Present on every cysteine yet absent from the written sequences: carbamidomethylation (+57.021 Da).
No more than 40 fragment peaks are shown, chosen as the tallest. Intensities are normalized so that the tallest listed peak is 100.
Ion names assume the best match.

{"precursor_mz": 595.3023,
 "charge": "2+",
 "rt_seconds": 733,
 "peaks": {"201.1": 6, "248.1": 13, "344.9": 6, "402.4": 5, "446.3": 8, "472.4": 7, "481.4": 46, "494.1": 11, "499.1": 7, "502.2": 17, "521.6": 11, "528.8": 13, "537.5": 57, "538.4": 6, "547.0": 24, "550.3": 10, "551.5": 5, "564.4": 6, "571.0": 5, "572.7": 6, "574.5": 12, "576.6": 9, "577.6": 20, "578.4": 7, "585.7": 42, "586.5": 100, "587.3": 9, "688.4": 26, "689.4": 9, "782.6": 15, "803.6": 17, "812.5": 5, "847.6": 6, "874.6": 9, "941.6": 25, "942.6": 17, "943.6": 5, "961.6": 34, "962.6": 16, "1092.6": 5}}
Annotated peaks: y4 at 446.3, y5 at 574.5, y6 at 688.4, y6²⁺ at 344.9, y7 at 803.6, y7²⁺ at 402.4, y8 at 874.6, y9 at 961.6, y9²⁺ at 481.4, y10 at 1092.6, y10²⁺ at 547.0, b5 at 502.2, y9-H2O²⁺ at 472.4, a2 at 201.1, p-H2O²⁺ at 586.5, y6+i at 689.4, y9+i at 962.6
Match: PMSADNKTLGR [almost certain]
PTMs: none | Molecular formula: C48H84N16O17S | Monoisotopic mass: 1188.5921 Da | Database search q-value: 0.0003 | Protein match: Chaperone protein DnaK (dnaK, P17820) | Observed mass: 1188.590 Da | Order not fixed by the main ion series: T8-R11

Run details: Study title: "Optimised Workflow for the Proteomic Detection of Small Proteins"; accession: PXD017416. Origin (species): Bacillus subtilis subsp. subtilis str. 168. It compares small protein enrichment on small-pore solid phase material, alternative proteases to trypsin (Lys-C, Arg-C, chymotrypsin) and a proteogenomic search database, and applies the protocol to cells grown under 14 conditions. Proteins were digested with trypsin. The fragmentation method was CID. Fragment m/z values are accurate only to about 0.5.